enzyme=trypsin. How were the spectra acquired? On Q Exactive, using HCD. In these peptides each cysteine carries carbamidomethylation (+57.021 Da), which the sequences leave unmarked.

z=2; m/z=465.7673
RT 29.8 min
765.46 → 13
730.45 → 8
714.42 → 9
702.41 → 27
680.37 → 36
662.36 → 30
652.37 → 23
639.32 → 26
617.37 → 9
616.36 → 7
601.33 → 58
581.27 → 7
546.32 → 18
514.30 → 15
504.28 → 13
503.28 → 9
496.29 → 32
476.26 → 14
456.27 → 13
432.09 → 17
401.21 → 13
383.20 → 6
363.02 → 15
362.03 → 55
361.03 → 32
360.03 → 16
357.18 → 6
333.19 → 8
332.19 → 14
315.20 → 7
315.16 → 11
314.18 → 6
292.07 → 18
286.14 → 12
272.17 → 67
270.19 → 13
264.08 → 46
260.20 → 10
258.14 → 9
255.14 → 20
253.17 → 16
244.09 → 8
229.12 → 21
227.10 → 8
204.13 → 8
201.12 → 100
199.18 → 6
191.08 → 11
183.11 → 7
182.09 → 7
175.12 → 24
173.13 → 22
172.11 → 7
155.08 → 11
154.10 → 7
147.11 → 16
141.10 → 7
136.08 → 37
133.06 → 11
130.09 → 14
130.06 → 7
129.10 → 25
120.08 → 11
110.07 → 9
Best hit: DLGVTLQGK, probability 0.99
Elemental formula: C40H71N11O14
Calculated monoisotopic mass: 929.5182 Da
Matched intensity: 24%
Bonds covered: 6 of 8
Precursor neutral mass: 929.520 Da
Identified fragments:
765.46 → 13 none
730.45 → 8 none
714.42 → 9 none
702.41 → 27 y7+
680.37 → 36 none
662.36 → 30 none
652.37 → 23 none
639.32 → 26 none
617.37 → 9 none
616.36 → 7 none
601.33 → 58 none
581.27 → 7 none
546.32 → 18 y5+
514.30 → 15 none
504.28 → 13 none
503.28 → 9 none
496.29 → 32 none
476.26 → 14 none
456.27 → 13 none
432.09 → 17 none
401.21 → 13 none
383.20 → 6 none
363.02 → 15 none
362.03 → 55 none
361.03 → 32 none
360.03 → 16 none
357.18 → 6 none
333.19 → 8 none
332.19 → 14 y3+
315.20 → 7 none
315.16 → 11 y3-NH3+
314.18 → 6 y3-H2O+
292.07 → 18 none
286.14 → 12 b3+
272.17 → 67 none
270.19 → 13 none
264.08 → 46 none
260.20 → 10 none
258.14 → 9 a3+
255.14 → 20 none
253.17 → 16 none
244.09 → 8 none
229.12 → 21 b2+
227.10 → 8 none
204.13 → 8 y2+
201.12 → 100 a2+
199.18 → 6 none
191.08 → 11 none
183.11 → 7 none
182.09 → 7 none
175.12 → 24 none
173.13 → 22 none
172.11 → 7 none
155.08 → 11 none
154.10 → 7 none
147.11 → 16 y1+
141.10 → 7 none
136.08 → 37 none
133.06 → 11 none
130.09 → 14 y1-NH3+
130.06 → 7 none
129.10 → 25 y1-H2O+
120.08 → 11 none
110.07 → 9 none